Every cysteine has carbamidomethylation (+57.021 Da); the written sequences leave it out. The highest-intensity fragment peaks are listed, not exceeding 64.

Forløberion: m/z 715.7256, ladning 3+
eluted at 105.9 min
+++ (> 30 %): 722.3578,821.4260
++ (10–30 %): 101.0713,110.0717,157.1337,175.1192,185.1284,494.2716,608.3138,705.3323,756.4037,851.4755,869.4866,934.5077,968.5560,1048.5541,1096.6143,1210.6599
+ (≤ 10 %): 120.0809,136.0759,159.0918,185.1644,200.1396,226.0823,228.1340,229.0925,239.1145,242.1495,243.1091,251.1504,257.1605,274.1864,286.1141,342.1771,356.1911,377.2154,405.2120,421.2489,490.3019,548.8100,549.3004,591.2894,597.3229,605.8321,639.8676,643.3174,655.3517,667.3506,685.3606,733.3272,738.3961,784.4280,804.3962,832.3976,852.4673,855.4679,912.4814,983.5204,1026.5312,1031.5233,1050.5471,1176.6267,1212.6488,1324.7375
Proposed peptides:
1. LAGYLHTLVQNLVNNGYVR isolated at M+1, probability 90%
Modified residues: none
Formula: C97H154N28O27
Calculated mass: 2143.1538 Da
Share of listed intensity explained: 85%
Organism: Homo sapiens
Observed mass: 2144.155 Da (M+1 peak)
Residues whose order the peaks leave open: L1-A2, L5-H6, G16-Y17
Peak identities: Imm-Q = 101.0713, Imm-H = 110.0717, Imm-Y = 136.0759, a2 = 157.1337, y1 = 175.1192, b2 = 185.1284, int(VQ-CO) = 200.1396, int(VQ) = 228.1340, int(NN) = 229.0925, int(HT) = 239.1145, b3 = 242.1495, int(QN) = 243.1091, int(LH) = 251.1504, y2-NH3 = 257.1605, y2 = 274.1864, int(NNG) = 286.1141, int(VQN) = 342.1771, int(QNL) = 356.1911, a4 = 377.2154, b4 = 405.2120, y4 = 494.2716, b10++ = 548.8100, y5-NH3 = 591.2894, b11-NH3++ = 597.3229, b11++ = 605.8321, y5 = 608.3138, b6 = 655.3517, y6-NH3 = 705.3323, y6 = 722.3578, b7-H2O = 738.3961, b7 = 756.4037, y7-NH3 = 804.3962, y7 = 821.4260, b8-H2O = 851.4755, b8 = 869.4866, y8 = 934.5077, b9 = 968.5560, y9-NH3 = 1031.5233, y9 = 1048.5541, b10 = 1096.6143, b11 = 1210.6599

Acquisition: Origin (species): Homo sapiens. Sample details: material: cerebrospinal fluid; method: label-free nanoLC-MS/MS, Q Exactive DDA Top12. Peptides were fragmented with HCD.